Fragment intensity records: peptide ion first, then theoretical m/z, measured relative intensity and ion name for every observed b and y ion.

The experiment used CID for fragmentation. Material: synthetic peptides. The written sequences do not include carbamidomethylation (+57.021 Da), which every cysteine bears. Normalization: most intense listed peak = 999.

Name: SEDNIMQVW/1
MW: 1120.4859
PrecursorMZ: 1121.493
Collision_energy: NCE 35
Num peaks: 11
332.109 2 b3
432.224 17 y3
446.152 12 b4
559.236 77 b5
563.265 54 y4
676.349 10 y5
690.276 73 b6
790.392 12 y6
818.335 147 b7
905.419 10 y7
917.403 999 b8

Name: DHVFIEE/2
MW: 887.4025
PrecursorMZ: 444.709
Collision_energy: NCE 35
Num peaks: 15
148.060 286 y1
250.119 1 b4^2+
253.093 17 b2
277.103 125 y2
306.661 9 b5^2+
352.162 19 b3
371.182 85 b6^2+
387.195 9 y6^2+
390.187 51 y3
499.230 78 b4
537.255 13 y4
612.314 421 b5
636.324 18 y5
741.357 999 b6
773.383 1 y6

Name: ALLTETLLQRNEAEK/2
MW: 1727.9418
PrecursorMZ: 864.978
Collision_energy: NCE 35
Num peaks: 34
276.155 132 y2
298.213 74 b3
347.193 420 y3
399.260 145 b4
476.235 133 y4
494.265 184 y8^2+
528.303 259 b5
550.807 49 y9^2+
570.343 56 b10^2+
590.278 329 y5
601.330 353 y10^2+
627.364 20 b11^2+
629.350 165 b6
691.886 164 b12^2+
716.376 476 y12^2+
727.404 149 b13^2+
742.435 307 b7
746.379 802 y6
772.918 887 y13^2+
791.925 146 b14^2+
829.460 405 y14^2+
874.438 476 y7
983.577 128 b9
987.522 999 y8
1100.606 485 y9
1139.678 574 b10
1201.654 714 y10
1253.721 274 b11
1330.696 306 y11
1382.764 719 b12
1431.744 332 y12
1453.801 623 b13
1544.828 82 y13
1582.844 803 b14

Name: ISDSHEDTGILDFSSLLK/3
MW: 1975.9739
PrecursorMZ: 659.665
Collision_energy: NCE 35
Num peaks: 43
187.144 3 y3^2+
201.123 21 b2
260.197 33 y2
274.176 6 y5^2+
316.150 8 b3
335.146 5 b6^2+
373.281 25 y3
392.659 3 b7^2+
403.182 9 b4
405.224 12 y7^2+
443.183 15 b8^2+
460.313 132 y4
461.766 310 y8^2+
471.694 54 b9^2+
518.308 54 y9^2+
528.236 529 b10^2+
540.241 18 b5
547.345 234 y5
584.778 277 b11^2+
597.342 38 y11^2+
642.291 999 b12^2+
669.284 11 b6
694.413 386 y6
715.825 94 b13^2+
719.377 22 y13^2+
759.341 116 b14^2+
784.311 41 b7
802.857 28 b15^2+
809.440 850 y7
831.423 37 y15^2+
859.399 101 b16^2+
885.358 48 b8
888.936 121 y16^2+
915.941 137 b17^2+
922.524 534 y8
932.452 92 y17^2+
942.380 292 b9
1035.609 22 y9
1055.464 465 b10
1092.630 20 y10
1168.548 12 b11
1283.575 13 b12
1717.792 1 b16

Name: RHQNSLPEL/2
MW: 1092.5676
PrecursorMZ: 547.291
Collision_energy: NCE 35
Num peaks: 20
261.145 8 y2
268.638 1 b4^2+
294.167 28 b2
312.154 12 b5^2+
358.197 646 y3
368.696 32 b6^2+
417.222 47 b7^2+
422.226 27 b3
469.241 1 y8^2+
471.281 31 y4
481.744 353 b8^2+
536.269 23 b4
558.313 2 y5
623.301 34 b5
672.356 8 y6
736.385 999 b6
800.415 15 y7
833.438 3 b7
937.474 1 y8
962.480 8 b8

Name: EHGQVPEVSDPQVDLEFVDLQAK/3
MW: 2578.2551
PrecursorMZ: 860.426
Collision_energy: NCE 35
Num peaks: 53
267.109 24 b2
324.130 40 b3
337.198 21 y6^2+
346.208 109 y3
389.180 67 b7^2+
410.732 82 y7^2+
452.189 94 b4
459.293 161 y4
475.253 15 y8^2+
531.795 72 y9^2+
539.744 89 b10^2+
551.257 386 b5
574.320 382 y5
588.270 43 b11^2+
589.309 109 y10^2+
638.843 185 y11^2+
648.310 74 b6
652.299 300 b12^2+
673.388 581 y6
701.833 508 b13^2+
702.872 282 y12^2+
751.398 973 y13^2+
759.347 516 b14^2+
777.353 274 b7
808.912 380 y14^2+
815.889 790 b15^2+
820.456 999 y7
876.421 186 b8
880.410 631 b16^2+
901.962 181 y16^2+
949.499 560 y8
953.945 401 b17^2+
963.453 120 b9
1003.479 801 b18^2+
1015.010 433 y18^2+
1060.992 392 b19^2+
1062.583 360 y9
1078.480 618 b10
1117.534 471 b20^2+
1128.573 19 y20^2+
1157.084 94 y21^2+
1175.533 168 b11
1177.610 532 y10
1181.563 307 b21^2+
1217.082 480 b22^2+
1225.614 143 y22^2+
1276.678 168 y11
1303.591 16 b12
1404.737 12 y12
1501.790 80 y13
1517.687 40 b14
1630.771 8 b15
1802.917 6 y16

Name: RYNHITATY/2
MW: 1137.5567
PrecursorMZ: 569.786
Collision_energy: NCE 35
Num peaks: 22
182.081 65 y1
283.129 307 y2
286.140 33 b4^2+
320.172 17 b2
342.682 89 b5^2+
353.182 3 y6^2+
354.166 42 y3
393.206 232 b6^2+
410.203 8 y7^2+
428.725 465 b7^2+
434.215 62 b3
455.214 125 y4
479.249 999 b8^2+
491.735 20 y8^2+
571.274 1 b4
684.358 719 b5
705.357 37 y6
785.405 194 b6
819.400 13 y7
856.442 269 b7
957.490 41 b8
982.463 3 y8

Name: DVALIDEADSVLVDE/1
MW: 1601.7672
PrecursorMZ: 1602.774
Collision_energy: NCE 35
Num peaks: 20
512.308 16 b5
574.308 2 y5
627.335 18 b6
661.340 1 y6
756.377 35 b7
776.367 2 y7
827.415 128 b8
847.404 15 y8
942.441 139 b9
976.447 11 y9
1029.474 121 b10
1091.474 19 y10
1128.542 473 b11
1204.558 11 y11
1241.626 569 b12
1317.642 19 y12
1340.694 999 b13
1388.679 23 y13
1455.721 125 b14
1487.748 6 y14

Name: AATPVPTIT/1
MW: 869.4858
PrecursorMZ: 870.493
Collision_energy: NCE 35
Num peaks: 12
244.129 1 b3
334.197 5 y3
341.182 4 b4
431.250 999 y4
440.250 82 b5
530.318 12 y5
537.303 75 b6
627.371 810 y6
638.351 64 b7
728.419 162 y7
751.435 668 b8
799.456 2 y8

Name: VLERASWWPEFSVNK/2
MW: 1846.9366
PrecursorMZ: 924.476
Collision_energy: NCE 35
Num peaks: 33
261.156 14 y2
342.202 1 b3
360.224 41 y3
447.256 76 y4
498.303 46 b4
563.296 5 b9^2+
569.341 21 b5
594.325 113 y5
627.817 19 b10^2+
640.309 6 y10^2+
656.373 45 b6
701.351 5 b11^2+
723.367 23 y6
753.878 103 y12^2+
794.401 11 b13^2+
818.399 19 y13^2+
820.420 674 y7
842.452 250 b7
851.423 15 b14^2+
874.941 28 y14^2+
1006.499 176 y8
1028.531 999 b8
1125.584 28 b9
1192.579 41 y9
1254.627 260 b10
1279.611 30 y10
1350.648 20 y11
1401.695 158 b11
1488.727 60 b12
1506.749 5 y12
1587.795 163 b13
1635.791 4 y13
1701.838 49 b14

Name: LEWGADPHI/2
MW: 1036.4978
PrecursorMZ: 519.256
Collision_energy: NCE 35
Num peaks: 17
241.124 4 y4^2+
243.134 473 b2
269.161 36 y2
366.214 813 y3
398.193 454 y7^2+
429.213 202 b3
453.709 316 b8^2+
462.714 203 y8^2+
481.241 113 y4
486.235 123 b4
552.278 89 y5
557.272 86 b5
609.299 267 y6
672.299 553 b6
795.378 999 y7
906.410 32 b8
924.421 28 y8

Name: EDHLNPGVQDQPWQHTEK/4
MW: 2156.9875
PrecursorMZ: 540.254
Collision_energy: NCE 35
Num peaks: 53
172.092 1 y4^3+
189.105 1 y3^2+
191.572 1 b3^2+
214.778 5 y5^3+
245.077 6 b2
248.114 2 b4^2+
276.155 6 y2
276.805 4 y6^3+
305.135 14 b5^2+
309.156 3 y7^3+
351.842 3 y8^3+
353.661 13 b6^2+
377.203 7 y3
382.136 171 b3
382.172 171 b7^2+
390.184 10 y9^3+
414.704 8 y6^2+
431.706 371 b8^2+
432.870 226 y10^3+
463.230 58 y7^2+
495.736 86 b9^2+
514.262 21 y4
527.259 110 y8^2+
553.249 40 b10^2+
555.266 8 y14^3+
584.773 256 y9^2+
594.605 4 b15^3+
609.263 100 b5
617.278 15 b11^2+
628.287 16 b16^3+
638.647 15 y16^3+
642.321 26 y5
648.802 999 y10^2+
665.805 30 b12^2+
671.301 10 b17^3+
698.336 356 y11^2+
706.315 5 b6
726.847 81 y12^2+
758.844 1 b13^2+
763.337 63 b7
775.373 50 y13^2+
828.400 7 y6
832.395 4 y14^2+
862.405 41 b8
891.403 1 b15^2+
925.453 8 y7
941.927 1 b16^2+
957.466 1 y16^2+
990.464 1 b9
1006.448 1 b17^2+
1014.980 1 y17^2+
1053.511 2 y8
1168.538 1 y9